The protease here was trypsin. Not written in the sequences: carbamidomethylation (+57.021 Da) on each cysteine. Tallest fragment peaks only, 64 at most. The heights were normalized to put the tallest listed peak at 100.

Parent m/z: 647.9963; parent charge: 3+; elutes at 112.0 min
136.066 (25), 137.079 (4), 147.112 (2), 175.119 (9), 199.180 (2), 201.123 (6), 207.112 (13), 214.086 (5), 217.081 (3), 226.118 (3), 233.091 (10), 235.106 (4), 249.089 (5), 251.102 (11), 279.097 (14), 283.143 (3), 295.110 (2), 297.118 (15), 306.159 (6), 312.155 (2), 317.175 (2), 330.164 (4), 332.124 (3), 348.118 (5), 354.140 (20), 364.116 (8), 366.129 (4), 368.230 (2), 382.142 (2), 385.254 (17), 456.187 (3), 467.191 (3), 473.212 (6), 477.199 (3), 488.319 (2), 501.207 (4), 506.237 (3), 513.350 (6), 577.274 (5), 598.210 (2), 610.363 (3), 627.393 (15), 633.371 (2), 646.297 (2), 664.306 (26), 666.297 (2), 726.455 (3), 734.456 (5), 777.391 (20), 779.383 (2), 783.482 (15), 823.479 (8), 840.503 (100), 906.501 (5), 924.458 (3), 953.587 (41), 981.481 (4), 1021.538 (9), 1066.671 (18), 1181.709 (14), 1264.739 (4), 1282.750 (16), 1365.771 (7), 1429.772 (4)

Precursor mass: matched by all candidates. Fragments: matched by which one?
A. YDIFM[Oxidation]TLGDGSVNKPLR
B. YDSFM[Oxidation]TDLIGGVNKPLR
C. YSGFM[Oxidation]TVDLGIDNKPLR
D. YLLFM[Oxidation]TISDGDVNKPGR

(B)
The b and y ion matches total 6 for A, 14 for B, 5 for C and 1 for D.

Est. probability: 99%
Labelled peaks:
| m/z | ion |
|---|---|
| 175.119 | y1 |
| 207.112 | int SF-CO |
| 217.081 | int TD |
| 235.106 | int SF |
| 249.089 | int M[Oxidation]T |
| 251.102 | a2 |
| 279.097 | b2 |
| 295.110 | int FM[Oxidation] |
| 312.155 | int TDL-H2O |
| 330.164 | int TDL |
| 348.118 | b3-H2O |
| 364.116 | int M[Oxidation]TD |
| 366.129 | b3 |
| 368.230 | y3-NH3 |
| 382.142 | int SFM[Oxidation] |
| 385.254 | y3 |
| 477.199 | int M[Oxidation]TDL |
| 513.350 | y4 |
| 610.363 | y5-NH3 |
| 627.393 | y5 |
| 726.455 | y6 |
| 783.482 | y7 |
| 823.479 | y8-NH3 |
| 840.503 | y8 |
| 953.587 | y9 |
| 1066.671 | y10 |
| 1181.709 | y11 |
| 1264.739 | y12-H2O |
| 1282.750 | y12 |
| 1429.772 | y13 |